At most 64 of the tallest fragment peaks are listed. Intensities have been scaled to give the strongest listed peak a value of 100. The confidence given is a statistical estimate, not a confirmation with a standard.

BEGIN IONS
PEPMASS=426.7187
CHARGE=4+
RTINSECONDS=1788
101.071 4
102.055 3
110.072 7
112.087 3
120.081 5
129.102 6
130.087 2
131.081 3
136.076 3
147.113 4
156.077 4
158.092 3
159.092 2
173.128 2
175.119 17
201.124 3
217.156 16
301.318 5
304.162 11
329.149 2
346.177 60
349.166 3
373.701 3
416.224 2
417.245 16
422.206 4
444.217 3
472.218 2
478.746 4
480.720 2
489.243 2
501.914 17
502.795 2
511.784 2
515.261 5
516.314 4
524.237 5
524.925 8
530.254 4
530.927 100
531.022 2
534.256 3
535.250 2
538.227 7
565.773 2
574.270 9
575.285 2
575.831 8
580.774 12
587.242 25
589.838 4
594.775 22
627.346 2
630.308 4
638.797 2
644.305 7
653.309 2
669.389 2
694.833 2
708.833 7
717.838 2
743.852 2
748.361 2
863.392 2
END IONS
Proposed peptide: LSAREQRDCEVIER, very strong, 99%
Modifications: none
Calculated mass: 1702.8421 Da
Error: +2.1 ppm
Bonds covered: 10 of 13
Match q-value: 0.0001
From protein: Dynamin-1-like protein (Dnm1l, Q8K1M6)
Location: 636-649
Observed mass: 1702.846 Da
Residues whose order the peaks leave open: A3-R4, E5-R7
Matched peaks: 175.119 -> y1 | 304.162 -> y2 | 417.245 -> y3 | 516.314 -> y4 | 748.361 -> y6 | 863.392 -> y7 | 638.797 -> y10(2+) | 501.914 -> y12(3+) | 530.927 -> y13(3+) | 201.124 -> b2 | 478.746 -> b8(2+) | 530.254 -> b9(2+) | 594.775 -> b10(2+) | 644.305 -> b11(2+) | 158.092 -> y1-NH3 | 627.346 -> y5-H2O | 565.773 -> y9-NH3(2+) | 743.852 -> y12-NH3(2+) | 173.128 -> a2 | 444.217 -> internal SARE | 101.071 -> Imm-Q | 102.055 -> Imm-E | 112.087 -> Imm-R-NH3

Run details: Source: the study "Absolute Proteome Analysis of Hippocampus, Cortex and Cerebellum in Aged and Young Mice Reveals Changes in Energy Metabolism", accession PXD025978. The sample under study is from Mus musculus. Sample details: strain: C57BL/10J; extract: SDS lysate, MED FASP LysC and trypsin digest. Cleaved with trypsin. The mass spectrometer used was Q Exactive HF, with HCD as the fragmentation method.